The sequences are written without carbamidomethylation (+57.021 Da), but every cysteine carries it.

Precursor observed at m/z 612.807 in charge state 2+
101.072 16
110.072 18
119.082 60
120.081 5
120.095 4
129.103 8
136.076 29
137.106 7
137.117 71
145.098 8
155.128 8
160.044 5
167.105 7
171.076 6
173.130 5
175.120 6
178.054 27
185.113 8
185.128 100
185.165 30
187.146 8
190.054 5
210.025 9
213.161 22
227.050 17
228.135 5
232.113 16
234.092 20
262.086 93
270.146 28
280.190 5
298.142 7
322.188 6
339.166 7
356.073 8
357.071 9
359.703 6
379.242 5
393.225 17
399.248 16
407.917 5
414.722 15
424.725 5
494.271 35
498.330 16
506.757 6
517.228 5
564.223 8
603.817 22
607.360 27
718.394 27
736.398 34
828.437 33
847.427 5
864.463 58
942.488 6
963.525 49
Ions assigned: 185.128 y1 +R[Label:13C(6)15N(4)], 322.188 y2 +H, 393.225 y3 +A, 494.271 y4 +T, 607.360 y5 +I, 736.398 y6 +E, 864.463 y7 +Q, 963.525 y8 +V, 262.086 b2 +TC, 718.394 y6-H2O, 359.703 y6-H2O 2+, 847.427 y7-NH3, 234.092 a2, 228.135 internal-VQ, 101.072 imm Q, 110.072 imm H
Rank 1: TCVQEITAHR[Label:13C(6)15N(4)]
Probability: 99%
PTMs: a heavy SILAC label on R10
Molecular formula: C43[13C]6H83N13[15N]4O17S
Matched intensity: 47%
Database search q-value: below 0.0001
Measured neutral mass: 1223.599 Da

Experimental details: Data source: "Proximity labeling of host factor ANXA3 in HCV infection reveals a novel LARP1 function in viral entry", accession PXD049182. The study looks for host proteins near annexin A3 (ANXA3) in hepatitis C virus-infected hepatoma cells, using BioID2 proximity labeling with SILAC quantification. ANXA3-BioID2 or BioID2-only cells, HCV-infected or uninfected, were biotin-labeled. Recorded for this sample: organism: Homo sapiens; hepatitis C virus; strain: Huh7.5; material: cell lysate streptavidin pull-down; extract: biotinylated proteins, streptavidin enrichment, in-gel trypsin digest. Digested with trypsin. These are HCD spectra acquired on Q Exactive.